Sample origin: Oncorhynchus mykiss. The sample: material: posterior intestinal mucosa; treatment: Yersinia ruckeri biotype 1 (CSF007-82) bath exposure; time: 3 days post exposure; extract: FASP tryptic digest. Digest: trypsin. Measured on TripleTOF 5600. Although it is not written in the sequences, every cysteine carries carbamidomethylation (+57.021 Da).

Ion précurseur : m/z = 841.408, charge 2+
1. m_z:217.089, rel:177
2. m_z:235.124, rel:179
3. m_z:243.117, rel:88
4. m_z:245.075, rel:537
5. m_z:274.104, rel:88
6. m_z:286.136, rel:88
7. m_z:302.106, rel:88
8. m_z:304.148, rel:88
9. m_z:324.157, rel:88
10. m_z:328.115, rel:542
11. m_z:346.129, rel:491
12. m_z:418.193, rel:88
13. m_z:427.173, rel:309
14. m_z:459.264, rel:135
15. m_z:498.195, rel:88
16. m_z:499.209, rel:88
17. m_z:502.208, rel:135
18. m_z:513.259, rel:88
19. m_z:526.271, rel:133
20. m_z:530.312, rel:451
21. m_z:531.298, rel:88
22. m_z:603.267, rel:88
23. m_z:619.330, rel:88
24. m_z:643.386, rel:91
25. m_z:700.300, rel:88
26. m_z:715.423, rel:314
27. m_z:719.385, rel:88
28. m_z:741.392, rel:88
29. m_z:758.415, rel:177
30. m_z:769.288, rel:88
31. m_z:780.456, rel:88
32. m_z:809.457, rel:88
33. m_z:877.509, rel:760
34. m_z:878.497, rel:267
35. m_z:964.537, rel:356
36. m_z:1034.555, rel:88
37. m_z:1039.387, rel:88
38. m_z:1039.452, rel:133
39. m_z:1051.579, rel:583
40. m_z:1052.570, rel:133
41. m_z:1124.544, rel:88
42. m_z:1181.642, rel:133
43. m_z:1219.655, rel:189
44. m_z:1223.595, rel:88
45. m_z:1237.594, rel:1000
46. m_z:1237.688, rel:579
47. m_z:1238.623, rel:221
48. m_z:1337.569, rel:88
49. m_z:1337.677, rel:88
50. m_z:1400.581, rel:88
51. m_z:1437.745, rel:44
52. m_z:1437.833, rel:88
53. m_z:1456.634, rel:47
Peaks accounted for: int. PH at 235.124, b2 at 245.075, int. GES at 274.104, b3-H2O at 328.115, b3 at 346.129, y4 at 459.264, b5 at 502.208, y5 at 530.312, b12-H2O++ at 603.267, y12++ at 619.330, y6 at 643.386, y14++ at 719.385, y7 at 780.456, y8 at 877.509, y9 at 964.537, y10-NH3 at 1034.555, b10 at 1039.452, y10 at 1051.579, y14 at 1437.745
Leading candidate: DETVGESSPHIANIGR (0.99)
Formula: C69H112N22O27
Intensity explained: 47%
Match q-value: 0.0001
Order not shown by the fragments: D1-E2, N13-R16